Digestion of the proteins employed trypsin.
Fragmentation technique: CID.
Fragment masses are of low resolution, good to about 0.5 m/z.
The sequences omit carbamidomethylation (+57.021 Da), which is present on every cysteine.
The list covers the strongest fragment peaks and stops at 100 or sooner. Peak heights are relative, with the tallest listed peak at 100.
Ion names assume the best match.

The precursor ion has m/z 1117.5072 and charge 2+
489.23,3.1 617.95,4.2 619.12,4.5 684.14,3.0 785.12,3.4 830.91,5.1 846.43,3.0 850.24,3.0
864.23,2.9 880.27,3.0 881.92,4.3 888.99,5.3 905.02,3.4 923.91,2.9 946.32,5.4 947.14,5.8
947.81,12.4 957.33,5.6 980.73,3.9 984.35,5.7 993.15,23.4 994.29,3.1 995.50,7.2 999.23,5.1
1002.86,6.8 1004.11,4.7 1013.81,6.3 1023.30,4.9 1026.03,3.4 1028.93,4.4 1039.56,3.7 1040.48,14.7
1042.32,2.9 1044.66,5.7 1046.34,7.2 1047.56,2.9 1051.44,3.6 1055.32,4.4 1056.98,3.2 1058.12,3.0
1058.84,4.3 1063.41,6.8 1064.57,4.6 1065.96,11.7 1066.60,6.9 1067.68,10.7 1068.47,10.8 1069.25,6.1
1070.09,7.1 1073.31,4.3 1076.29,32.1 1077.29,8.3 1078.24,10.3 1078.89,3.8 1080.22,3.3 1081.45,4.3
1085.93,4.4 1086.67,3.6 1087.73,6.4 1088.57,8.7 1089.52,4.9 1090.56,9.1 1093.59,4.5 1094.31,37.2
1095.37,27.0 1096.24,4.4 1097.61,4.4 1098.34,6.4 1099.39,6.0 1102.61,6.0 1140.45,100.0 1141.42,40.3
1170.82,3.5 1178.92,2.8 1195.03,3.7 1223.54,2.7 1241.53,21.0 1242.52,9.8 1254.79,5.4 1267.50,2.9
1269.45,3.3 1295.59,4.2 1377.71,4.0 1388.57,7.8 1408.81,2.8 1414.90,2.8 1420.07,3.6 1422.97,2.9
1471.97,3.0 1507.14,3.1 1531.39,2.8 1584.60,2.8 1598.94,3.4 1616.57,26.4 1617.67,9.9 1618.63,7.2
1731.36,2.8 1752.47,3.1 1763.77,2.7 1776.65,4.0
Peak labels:
y9 946.32
y11 1140.45
y12 1241.53
y13 1388.57
y15 1616.57
y16 1776.65
b9 993.15
b10 1094.31
y12-H2O 1223.54
b10-H2O 1076.29
b9 13C 994.29
b10-H2O 13C 1077.29
b10 13C 1095.37
y11 13C 1141.42
y12 13C 1242.52
y15 13C 1617.67
Assignment: AAGEECPMFTPPGGETVEQVK (very high, 99%)
Monoisotopic mass: 2233.0031 Da
Error: -1.5 ppm
Matched intensity: 46%
Backbone bonds with an ion: 6 of 20
Neutral mass: 2233.000 Da
Residues whose order the peaks leave open: A1-E5, P7-M8, G13-K21